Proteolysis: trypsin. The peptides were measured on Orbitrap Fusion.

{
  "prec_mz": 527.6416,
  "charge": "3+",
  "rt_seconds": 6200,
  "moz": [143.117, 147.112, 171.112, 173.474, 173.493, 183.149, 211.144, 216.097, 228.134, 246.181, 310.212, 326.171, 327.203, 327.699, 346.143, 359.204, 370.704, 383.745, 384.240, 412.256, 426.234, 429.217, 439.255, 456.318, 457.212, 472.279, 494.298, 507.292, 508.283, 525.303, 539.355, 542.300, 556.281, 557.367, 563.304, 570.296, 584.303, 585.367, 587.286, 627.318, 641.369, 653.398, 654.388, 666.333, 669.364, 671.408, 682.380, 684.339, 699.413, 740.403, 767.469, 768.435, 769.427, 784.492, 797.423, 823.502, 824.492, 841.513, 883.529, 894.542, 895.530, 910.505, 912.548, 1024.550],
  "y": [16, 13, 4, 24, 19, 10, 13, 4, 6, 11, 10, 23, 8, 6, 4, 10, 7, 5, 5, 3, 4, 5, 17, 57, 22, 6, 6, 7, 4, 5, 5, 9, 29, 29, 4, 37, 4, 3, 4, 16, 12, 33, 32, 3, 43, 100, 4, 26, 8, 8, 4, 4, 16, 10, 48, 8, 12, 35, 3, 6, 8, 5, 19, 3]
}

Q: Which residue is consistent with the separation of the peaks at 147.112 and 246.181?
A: Measured gap 99.069 versus residue mass 99.068: a match to valine (V).

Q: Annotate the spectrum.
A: 147.112: y(1) +K, 246.181: y(2) +V, 456.318: y(4) +PL, 557.367: y(5) +T, 671.408: y(6) +N, 784.492: y(7) +L, 841.513: y(8) +G, 912.548: y(9) +A, 211.144: b(2) +IP, 439.255: b(4) +LD, 570.296: b(5) +M, 669.364: b(6) +V, 740.403: b(7) +A, 797.423: b(8) +G, 910.505: b(9) +L, 1024.550: b(10) +N, 539.355: y(5)-18, 653.398: y(6)-18, 654.388: y(6)-17, 327.203: y(6)-18^2, 327.699: y(6)-17^2, 767.469: y(7)-17, 383.745: y(7)-18^2, 384.240: y(7)-17^2, 823.502: y(8)-18, 824.492: y(8)-17, 412.256: y(8)-18^2, 894.542: y(9)-18, 895.530: y(9)-17, 183.149: a(2), 542.300: a(5), 641.369: a(6), 769.427: a(8), 143.117: int VA-28, 171.112: int VA, 216.097: int NT, 228.134: int LN, 310.212: int PLV, 326.171: int PLD, 346.143: int DMV, 426.234: int LNTP, 457.212: int PLDM, 556.281: int PLDMV, 627.318: int PLDMVA

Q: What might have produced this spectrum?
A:
1. IPLDMVAGLNTPLVK - 0.98